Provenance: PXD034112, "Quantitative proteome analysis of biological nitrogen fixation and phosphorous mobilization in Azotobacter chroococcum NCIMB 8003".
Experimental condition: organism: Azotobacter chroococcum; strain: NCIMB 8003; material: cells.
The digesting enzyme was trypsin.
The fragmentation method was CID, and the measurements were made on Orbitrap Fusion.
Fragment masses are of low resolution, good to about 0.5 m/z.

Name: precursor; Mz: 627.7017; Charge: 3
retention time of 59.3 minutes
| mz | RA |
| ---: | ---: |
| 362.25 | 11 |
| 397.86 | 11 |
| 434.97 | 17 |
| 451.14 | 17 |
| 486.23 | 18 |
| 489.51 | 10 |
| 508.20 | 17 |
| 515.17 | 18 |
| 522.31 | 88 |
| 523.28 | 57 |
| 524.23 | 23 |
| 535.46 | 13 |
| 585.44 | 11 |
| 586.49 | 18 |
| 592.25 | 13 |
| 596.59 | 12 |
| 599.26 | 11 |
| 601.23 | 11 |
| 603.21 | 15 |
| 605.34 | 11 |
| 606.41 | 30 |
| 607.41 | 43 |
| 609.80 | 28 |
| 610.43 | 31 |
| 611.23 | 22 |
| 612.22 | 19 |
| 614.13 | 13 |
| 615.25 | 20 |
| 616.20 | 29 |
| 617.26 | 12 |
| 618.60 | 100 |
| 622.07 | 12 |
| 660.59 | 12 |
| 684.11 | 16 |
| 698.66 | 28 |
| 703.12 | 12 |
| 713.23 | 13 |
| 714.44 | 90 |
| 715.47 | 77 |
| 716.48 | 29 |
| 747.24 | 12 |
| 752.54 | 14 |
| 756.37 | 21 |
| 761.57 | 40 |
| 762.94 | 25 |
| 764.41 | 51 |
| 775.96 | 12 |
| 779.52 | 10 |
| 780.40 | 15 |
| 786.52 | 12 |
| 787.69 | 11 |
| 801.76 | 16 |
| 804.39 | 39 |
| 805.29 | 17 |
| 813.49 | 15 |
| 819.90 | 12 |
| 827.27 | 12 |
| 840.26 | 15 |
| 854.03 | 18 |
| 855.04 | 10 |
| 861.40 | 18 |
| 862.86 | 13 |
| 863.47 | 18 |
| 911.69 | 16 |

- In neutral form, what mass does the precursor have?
  1880.083 Da, the result of (m/z minus 1.00728) times 3.

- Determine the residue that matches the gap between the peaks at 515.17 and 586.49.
  The step is 71.32; alanine (A) has residue mass 71.04 and matches it.

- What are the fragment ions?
  515.17 -> y5, 586.49 -> y6 +A, 714.44 -> y7 +Q, 813.49 -> y8 +V, 585.44 -> y11++ +RAE, 698.66 -> y13++ +II, 762.94 -> y14++ +E, 486.23 -> b4, 599.26 -> b5 +I, 434.97 -> b7++ +IR, 684.11 -> b12++, 775.96 -> b14++ +IA, 804.39 -> b15++ +G, 854.03 -> b16++ or y16-H2O++

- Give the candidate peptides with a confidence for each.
  1. RAEEIIRAEVQAIAGVR (very strong)